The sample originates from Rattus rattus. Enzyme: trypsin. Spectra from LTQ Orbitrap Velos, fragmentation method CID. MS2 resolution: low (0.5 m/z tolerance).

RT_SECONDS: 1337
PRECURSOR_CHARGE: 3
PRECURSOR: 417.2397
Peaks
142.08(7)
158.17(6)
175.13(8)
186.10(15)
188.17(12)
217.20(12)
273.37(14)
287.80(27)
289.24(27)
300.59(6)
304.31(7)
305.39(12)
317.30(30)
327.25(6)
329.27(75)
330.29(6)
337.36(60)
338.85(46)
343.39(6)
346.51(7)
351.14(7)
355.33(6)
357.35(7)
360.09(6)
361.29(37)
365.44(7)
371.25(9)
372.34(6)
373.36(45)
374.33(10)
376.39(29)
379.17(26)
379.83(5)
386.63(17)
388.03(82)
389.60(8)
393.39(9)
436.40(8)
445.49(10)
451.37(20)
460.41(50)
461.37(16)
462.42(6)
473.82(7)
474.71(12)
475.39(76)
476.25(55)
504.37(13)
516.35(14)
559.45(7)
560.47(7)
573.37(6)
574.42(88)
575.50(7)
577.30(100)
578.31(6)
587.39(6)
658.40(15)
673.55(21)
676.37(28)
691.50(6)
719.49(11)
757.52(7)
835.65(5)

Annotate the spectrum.
y1 +R = 175.13 | y2 +E = 304.31 | y3 +G = 361.29 | y5 +TD = 577.30 | y5++ = 289.24 | y6 +V = 676.37 | y6++ = 338.85 | b1 +(+304.21)-A = 376.39 | b2 +V = 475.39 | b3 +V = 574.42 | b3++ = 287.80 | b4 +V = 673.55 | b4++ = 337.36 | b5++ +T = 388.03 | b6++ +D = 445.49 | b7++ +G = 473.82 | y1-NH3 = 158.17 | y6-H2O = 658.40 | b6-H2O++ = 436.40 | b3 iso1 = 575.50 | y5 iso1 = 578.31

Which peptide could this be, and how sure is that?
(+304.21)-AVVVTDGER [secure]

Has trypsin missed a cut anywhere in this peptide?
None present.